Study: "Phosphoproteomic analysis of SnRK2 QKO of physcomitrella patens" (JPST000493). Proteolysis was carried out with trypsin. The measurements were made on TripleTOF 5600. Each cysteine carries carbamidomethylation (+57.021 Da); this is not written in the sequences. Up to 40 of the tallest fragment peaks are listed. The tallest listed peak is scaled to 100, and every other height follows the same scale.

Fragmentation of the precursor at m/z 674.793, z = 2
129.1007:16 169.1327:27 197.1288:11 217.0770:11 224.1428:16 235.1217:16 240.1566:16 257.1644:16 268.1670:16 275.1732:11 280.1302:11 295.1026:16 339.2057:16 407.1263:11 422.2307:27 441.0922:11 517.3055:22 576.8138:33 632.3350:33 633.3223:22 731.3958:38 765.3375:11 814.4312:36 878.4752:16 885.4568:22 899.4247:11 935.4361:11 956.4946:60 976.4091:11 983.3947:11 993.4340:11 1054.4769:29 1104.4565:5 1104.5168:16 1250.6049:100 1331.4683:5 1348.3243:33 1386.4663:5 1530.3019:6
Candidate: T[Phospho]IAAT[Phospho]VDEIQK
Conf.: 0.99
Mods: phosphorylation on T1 and phosphorylation on T5; Molecular formula: C51H91N13O25P2; Share of listed intensity explained: 43%; Bonds covered: 5 of 10; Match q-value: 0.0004; Measured neutral mass: 1347.571 Da; Order taken from the database: T1-I2, A3-T5, E8-I9, Q10-K11
Explained peaks:
* 956.4946 = y9-H3PO4+
* 731.3958 = y6+
* 814.4312 = y7-H3PO4+
* 632.3350 = y5+
* 1054.4769 = y9+
* 885.4568 = y8-H3PO4+
* 517.3055 = y4+
* 257.1644 = y2-H2O+
* 268.1670 = b3-H3PO4+
* 295.1026 = b2+
* 339.2057 = b4-H3PO4+
* 1104.5168 = b10-H3PO4+
* 197.1288 = b2-H3PO4+
* 275.1732 = y2+